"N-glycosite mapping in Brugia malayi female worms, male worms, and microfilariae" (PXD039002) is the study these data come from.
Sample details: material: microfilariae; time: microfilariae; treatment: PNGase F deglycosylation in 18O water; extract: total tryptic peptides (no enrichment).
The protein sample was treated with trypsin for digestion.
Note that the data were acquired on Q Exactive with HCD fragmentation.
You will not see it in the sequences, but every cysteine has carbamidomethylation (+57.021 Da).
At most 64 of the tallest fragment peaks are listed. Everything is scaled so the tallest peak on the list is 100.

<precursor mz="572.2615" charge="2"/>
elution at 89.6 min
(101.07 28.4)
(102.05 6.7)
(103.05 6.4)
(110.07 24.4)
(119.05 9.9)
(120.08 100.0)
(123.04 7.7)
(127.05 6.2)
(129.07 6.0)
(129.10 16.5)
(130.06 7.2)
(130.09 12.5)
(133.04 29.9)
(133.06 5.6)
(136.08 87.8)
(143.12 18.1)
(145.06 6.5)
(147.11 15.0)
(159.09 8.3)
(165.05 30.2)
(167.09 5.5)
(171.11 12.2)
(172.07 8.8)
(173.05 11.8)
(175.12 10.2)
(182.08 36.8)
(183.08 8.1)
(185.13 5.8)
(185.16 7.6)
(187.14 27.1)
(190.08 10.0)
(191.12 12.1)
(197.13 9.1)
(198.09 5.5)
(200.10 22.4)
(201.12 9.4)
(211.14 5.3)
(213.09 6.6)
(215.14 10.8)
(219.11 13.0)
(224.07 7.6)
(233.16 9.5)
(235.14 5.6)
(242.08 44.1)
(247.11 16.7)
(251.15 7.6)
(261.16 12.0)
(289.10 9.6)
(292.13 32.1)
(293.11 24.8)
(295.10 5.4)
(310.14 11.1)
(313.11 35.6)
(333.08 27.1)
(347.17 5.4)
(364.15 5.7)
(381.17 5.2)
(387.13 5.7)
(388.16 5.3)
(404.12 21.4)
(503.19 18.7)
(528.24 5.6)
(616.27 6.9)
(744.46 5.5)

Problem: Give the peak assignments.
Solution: 101.07 -> Q immonium; 120.08 -> F immonium; 133.04 -> C(cam) immonium; 136.08 -> Y immonium; 145.06 -> a2; 173.05 -> b2; 182.08 -> y1; 289.10 -> internal GCA; 292.13 -> y2-18; 293.11 -> y2-17; 310.14 -> y2; 333.08 -> b3; 347.17 -> internal FAQ; 364.15 -> y3-17; 381.17 -> y3; 388.16 -> internal GCAV; 404.12 -> b4; 503.19 -> b5; 528.24 -> y4; 616.27 -> b6

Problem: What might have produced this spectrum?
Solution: DGCAVIFAQY, probability 99%